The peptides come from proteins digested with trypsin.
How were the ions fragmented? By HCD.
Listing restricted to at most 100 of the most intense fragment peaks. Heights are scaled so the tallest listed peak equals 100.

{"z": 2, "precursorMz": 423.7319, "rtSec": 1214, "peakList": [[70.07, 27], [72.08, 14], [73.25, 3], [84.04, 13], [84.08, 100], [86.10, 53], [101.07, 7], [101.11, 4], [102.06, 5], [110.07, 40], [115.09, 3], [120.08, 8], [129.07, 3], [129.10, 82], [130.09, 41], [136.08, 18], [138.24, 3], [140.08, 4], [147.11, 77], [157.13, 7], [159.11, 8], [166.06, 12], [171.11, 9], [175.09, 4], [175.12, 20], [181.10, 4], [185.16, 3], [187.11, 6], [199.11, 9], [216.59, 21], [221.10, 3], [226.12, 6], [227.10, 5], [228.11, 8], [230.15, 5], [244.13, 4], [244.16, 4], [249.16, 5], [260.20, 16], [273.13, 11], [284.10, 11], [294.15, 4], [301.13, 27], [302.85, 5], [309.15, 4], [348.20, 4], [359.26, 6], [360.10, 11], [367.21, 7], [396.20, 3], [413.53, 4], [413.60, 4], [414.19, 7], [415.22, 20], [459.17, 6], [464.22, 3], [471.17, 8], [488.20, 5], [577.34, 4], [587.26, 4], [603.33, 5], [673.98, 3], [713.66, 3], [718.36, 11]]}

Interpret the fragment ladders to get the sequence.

Precursor m/z 423.7319 at 2+ works out to 845.449 Da neutral mass.

The y ions, taken from the C-terminus, build up from water plus a proton (19.018):
y1 147.11: +128.09 = K
y2 260.20: +113.09 = L/I
y3 359.26: +99.06 = V
y5 603.33: +244.07 = maybe D + E, or M(+15.99) + P; order not shown
y6 718.36: +115.03 = D
Remaining mass between the last y ion and MH+: 128.10 = K

The b series goes from the N-terminus, and its starting value is a proton (1.007):
b2 244.13: +243.12 = maybe D + K, or R + S; order not shown
b4 488.20: +244.07 = maybe D + E, or M(+15.99) + P; order not shown
b5 587.26: +99.06 = V
From the final b ion to the whole peptide (MH+ minus water): 241.19 = maybe K + L/I; order not shown

The steps fix KD{244.07}VLK, where a mass stands for residues that they leave open. Leu and Ile weigh the same, so both are written L.

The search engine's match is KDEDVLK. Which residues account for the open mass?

ED weighs 244.070, for the gap of 244.07.
Total: 845.449 Da calculated, 845.449 Da from the precursor.

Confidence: confident
Peaks accounted for:
84.08  immonium K-17
129.10  y1-18
147.11  y1
86.10  immonium L/I
130.09  y1-17
415.22  parent-17^2
260.20  y2
72.08  immonium V
84.04  immonium E-18
718.36  y6
360.10  int. DED
471.17  b4-17
359.26  y3
459.17  int. DEDV
226.12  b2-18
488.20  b4
227.10  b2-17
603.33  y5
102.06  immonium E
244.13  b2
101.11  a1
587.26  b5